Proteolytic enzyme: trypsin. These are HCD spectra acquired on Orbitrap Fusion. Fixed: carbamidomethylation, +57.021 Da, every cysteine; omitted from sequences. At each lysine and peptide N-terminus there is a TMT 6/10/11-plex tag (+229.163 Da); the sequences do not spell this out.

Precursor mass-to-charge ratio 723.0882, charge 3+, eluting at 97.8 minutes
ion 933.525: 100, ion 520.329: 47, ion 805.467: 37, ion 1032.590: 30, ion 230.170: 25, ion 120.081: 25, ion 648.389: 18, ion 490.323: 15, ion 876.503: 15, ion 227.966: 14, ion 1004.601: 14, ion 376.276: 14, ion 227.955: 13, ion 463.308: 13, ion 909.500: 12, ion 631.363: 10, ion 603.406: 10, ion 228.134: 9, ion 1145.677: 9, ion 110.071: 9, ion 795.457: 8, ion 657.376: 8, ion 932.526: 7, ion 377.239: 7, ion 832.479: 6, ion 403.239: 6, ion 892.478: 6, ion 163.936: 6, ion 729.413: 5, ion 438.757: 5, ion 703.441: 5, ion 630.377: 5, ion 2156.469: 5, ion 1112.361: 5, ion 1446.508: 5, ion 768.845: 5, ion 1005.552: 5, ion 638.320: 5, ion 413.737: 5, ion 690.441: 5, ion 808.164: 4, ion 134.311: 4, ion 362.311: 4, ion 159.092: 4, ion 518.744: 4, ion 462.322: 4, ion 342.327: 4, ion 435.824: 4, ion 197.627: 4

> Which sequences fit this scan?
1. FLLSDAGVLLNFQGSK - 0.99

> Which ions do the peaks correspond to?
376.276: y1 | 463.308: y2 | 520.329: y3 | 648.389: y4 | 795.457: y5 | 909.500: y6 | 377.239: b1 | 490.323: b2 | 603.406: b3 | 690.441: b4 | 805.467: b5 | 876.503: b6 | 933.525: b7 | 1032.590: b8 | 1145.677: b9 | 630.377: y4-H2O | 631.363: y4-NH3 | 892.478: y6-NH3 | 1005.552: y7-NH3 | 1004.601: a8 | 228.134: int. LN | 120.081: F immonium | 230.170: intact tag

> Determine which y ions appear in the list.
y1, y2, y3, y4, y5 and y6.

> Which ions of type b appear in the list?
b1, b2, b3, b4, b5, b6, b7, b8 and b9.

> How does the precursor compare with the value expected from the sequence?
-1.2 ppm, based on a calculated m/z of 723.0891.